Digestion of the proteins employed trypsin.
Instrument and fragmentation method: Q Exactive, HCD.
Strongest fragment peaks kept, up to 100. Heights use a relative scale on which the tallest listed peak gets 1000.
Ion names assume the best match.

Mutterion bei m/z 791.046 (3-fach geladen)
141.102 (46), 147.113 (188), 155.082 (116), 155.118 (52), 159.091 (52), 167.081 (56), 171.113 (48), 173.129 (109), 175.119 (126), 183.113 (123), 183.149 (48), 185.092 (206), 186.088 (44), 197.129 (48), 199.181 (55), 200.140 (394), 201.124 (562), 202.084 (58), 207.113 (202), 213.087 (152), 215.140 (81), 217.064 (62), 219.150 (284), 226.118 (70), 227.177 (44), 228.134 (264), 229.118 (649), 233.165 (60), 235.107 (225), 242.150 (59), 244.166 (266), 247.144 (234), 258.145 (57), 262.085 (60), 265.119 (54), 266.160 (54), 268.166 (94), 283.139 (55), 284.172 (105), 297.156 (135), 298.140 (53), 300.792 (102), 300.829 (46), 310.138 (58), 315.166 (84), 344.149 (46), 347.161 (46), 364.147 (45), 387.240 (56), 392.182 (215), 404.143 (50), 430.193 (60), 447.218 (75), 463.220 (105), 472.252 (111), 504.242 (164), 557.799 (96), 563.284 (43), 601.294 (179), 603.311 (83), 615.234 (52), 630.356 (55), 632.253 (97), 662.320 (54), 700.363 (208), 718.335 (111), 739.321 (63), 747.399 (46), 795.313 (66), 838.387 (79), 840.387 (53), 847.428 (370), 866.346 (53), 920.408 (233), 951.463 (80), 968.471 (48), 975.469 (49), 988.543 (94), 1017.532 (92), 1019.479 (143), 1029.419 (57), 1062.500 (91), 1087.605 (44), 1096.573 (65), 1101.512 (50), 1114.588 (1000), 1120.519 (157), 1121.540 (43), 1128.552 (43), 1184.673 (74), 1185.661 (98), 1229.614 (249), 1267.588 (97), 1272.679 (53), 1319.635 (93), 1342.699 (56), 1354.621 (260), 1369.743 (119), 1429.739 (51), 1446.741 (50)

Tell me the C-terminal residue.
Lysine (K)

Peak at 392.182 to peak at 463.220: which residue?
Here the gap is 71.038, a match for alanine (A) with its residue mass of 71.037.

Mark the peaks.
  147.113 y1 +K
  284.172 y2 +H
  472.252 y4 +ST
  601.294 y5 +E
  700.363 y6 +V
  847.428 y7 +F
  1017.532 y9 +GL
  1114.588 y10 +P
  557.799 y10++
  1229.614 y11 +D
  1342.699 y12 +L
  1429.739 y13 +S
  229.118 b2 +VE
  392.182 b3 +Y
  463.220 b4 +A
  1029.419 b9
  266.160 y2-H2O
  1096.573 y10-H2O
  201.124 a2
  268.166 int(PGL)
  297.156 int(NSL-H2O)
  315.166 int(NSL)
  404.143 int(SDNS)
  430.193 int(DNSL)

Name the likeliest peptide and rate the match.
VEYAYSDNSLDPGLFVESTHK, 90%

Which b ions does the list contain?
b2, b3, b4 and b9.

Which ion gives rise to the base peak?
The ion observed at m/z 1114.588 is y10. It represents the last 10 residues (PGLFVESTHK), charge 1+.

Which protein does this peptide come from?
Max-like protein X (Mlx, A2VCV8), residues 69 to 89.

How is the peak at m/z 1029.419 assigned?
The ion b9 accounts for m/z 1029.419: the first 9 residues (VEYAYSDNS), charge 1+.